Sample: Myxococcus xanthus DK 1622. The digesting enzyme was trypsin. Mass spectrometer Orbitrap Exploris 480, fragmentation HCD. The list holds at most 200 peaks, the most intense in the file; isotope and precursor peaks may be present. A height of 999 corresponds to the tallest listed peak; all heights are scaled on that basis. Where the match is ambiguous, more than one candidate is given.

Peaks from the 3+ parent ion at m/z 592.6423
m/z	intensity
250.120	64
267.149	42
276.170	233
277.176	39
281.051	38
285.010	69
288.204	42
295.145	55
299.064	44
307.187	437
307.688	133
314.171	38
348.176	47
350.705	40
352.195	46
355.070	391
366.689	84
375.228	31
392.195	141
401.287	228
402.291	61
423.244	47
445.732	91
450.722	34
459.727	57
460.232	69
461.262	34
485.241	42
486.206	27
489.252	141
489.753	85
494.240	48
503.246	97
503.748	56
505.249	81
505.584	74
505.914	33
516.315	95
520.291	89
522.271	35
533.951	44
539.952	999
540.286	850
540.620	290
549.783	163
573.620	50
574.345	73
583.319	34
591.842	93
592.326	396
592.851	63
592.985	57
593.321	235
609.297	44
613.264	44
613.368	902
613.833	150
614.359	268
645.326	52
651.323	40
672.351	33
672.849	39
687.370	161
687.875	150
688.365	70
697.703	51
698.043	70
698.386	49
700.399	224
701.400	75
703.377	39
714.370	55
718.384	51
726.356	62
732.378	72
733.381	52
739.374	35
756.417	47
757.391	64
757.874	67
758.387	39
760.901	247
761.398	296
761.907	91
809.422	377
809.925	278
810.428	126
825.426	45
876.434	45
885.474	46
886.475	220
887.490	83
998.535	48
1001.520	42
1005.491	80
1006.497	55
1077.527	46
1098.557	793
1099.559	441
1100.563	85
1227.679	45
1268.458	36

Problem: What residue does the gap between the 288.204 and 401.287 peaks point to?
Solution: Observed 113.083, residue mass 113.084, matched to leucine or isoleucine (L/I).

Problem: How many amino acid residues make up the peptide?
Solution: 15 residues in total.

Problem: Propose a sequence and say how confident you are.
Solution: SAPFFKPDWSPDLLR
Conf.: 0.99

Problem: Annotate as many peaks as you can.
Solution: 267.149 (internal FF-CO), 276.170 (internal FK), 277.176 (internal FK 13C), 288.204 (y_2), 295.145 (internal FF), 307.187 (y_5++), 307.688 (y_5++ 13C), 350.705 (y_6++), 392.195 (internal PFF), 401.287 (y_3), 402.291 (y_3 13C), 445.732 (b_8++), 516.315 (y_4), 520.291 (internal PFFK), 539.952 (y_13+++), 540.286 (y_13+++ 13C), 540.620 (y_13+++ 13C2), 549.783 (y_9++), 613.368 (y_5), 613.833 (y_10++), 687.370 (y_11++), 687.875 (y_11++ 13C), 700.399 (y_6), 701.400 (y_6 13C), 732.378 (internal PFFKPD), 733.381 (internal PFFKPD 13C), 760.901 (y_12++), 761.398 (y_12++ 13C), 809.422 (y_13++), 809.925 (y_13++ 13C), 810.428 (y_13++ 13C2), 886.475 (y_7), 1001.520 (y_8), 1098.557 (y_9), 1099.559 (y_9 13C), 1100.563 (y_9 13C2)